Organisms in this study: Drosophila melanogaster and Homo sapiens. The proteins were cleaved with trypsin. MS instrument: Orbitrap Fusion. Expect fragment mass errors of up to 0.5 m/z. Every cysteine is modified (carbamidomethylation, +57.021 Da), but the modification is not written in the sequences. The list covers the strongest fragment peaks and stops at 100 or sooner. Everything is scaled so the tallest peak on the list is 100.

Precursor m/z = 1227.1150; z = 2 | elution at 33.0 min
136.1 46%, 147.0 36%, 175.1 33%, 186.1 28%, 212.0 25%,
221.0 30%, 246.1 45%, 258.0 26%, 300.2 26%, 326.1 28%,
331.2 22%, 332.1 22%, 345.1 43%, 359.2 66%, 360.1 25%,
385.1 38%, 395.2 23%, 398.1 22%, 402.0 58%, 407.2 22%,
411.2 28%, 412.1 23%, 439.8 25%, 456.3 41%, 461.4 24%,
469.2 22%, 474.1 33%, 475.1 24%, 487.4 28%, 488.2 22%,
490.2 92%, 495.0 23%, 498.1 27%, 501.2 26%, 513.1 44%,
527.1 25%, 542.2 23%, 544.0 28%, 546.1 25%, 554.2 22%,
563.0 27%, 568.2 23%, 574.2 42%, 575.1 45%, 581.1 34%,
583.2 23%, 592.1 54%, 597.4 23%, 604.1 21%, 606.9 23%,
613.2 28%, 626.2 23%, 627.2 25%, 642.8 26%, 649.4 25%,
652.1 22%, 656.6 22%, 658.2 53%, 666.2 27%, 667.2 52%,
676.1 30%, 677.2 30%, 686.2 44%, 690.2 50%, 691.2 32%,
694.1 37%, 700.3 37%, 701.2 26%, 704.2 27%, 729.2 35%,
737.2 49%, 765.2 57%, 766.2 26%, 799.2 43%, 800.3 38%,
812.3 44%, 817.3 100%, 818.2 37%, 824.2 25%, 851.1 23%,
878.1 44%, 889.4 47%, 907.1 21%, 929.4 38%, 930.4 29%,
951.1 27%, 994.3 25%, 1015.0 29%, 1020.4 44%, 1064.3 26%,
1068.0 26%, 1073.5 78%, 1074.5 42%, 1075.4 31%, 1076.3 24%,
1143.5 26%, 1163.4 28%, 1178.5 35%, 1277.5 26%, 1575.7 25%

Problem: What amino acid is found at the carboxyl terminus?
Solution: Lysine, K.

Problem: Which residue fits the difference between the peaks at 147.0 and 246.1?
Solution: The separation is 99.1, consistent with valine (V) at residue mass 99.1.

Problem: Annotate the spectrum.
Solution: 490.2 [y4], 359.2 [y3], 765.2 [b8], 690.2 [y6], 889.4 [y8], 136.1 [Y immonium], 246.1 [y2], 694.1 [b7], 147.0 [y1], 581.1 [b6], 221.0 [b2], 666.2 [a7], 563.0 [b6-H2O], 1064.3 [b11], 766.2 [b8 13C], 1575.7 [y15]

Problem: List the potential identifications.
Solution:
- GYDSTGIAIDALNSGEAQSIMLVK | confident, 99%

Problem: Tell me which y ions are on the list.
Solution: y1, y2, y3, y4, y6, y8 and y15.

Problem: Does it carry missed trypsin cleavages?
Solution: Count: 0.